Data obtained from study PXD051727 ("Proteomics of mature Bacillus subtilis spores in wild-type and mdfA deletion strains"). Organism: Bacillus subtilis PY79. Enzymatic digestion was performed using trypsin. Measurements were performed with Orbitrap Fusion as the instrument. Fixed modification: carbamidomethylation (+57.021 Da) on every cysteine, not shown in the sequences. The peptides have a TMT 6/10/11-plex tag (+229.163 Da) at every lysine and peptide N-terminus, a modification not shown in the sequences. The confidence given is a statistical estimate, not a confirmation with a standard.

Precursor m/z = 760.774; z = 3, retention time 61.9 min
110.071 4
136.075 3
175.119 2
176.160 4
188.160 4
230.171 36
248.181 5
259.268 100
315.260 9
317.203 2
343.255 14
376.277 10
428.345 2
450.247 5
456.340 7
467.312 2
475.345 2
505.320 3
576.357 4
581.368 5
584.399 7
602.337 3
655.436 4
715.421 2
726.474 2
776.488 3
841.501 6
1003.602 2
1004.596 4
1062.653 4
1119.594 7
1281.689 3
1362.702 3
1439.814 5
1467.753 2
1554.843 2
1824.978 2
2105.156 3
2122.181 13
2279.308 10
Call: LIQAADYDVEKAEK (0.99)
Formula: C94[13C]12H173N20[15N]3O31; Share of listed intensity explained: 43%; Backbone bonds with an ion: 12 of 13; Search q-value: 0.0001; From protein: ATP-dependent Clp protease ATP-binding subunit ClpX (clpX, P50866); Location: 162-175
Peak annotations: Imm-Y at 136.075; intact tag at 230.171; a(1) at 315.260; b(1) at 343.255; y(1) at 376.277; a(2) at 428.345; b(2) at 456.340; y(4)++ at 467.312; y(2) at 505.320; y(3) at 576.357; y(6)++ at 581.368; b(3) at 584.399; b(4) at 655.436; b(5) at 726.474; b(6) at 841.501; y(5) at 1062.653; b(8) at 1119.594; y(8) at 1439.814; y(9) at 1554.843; y(12) at 1824.978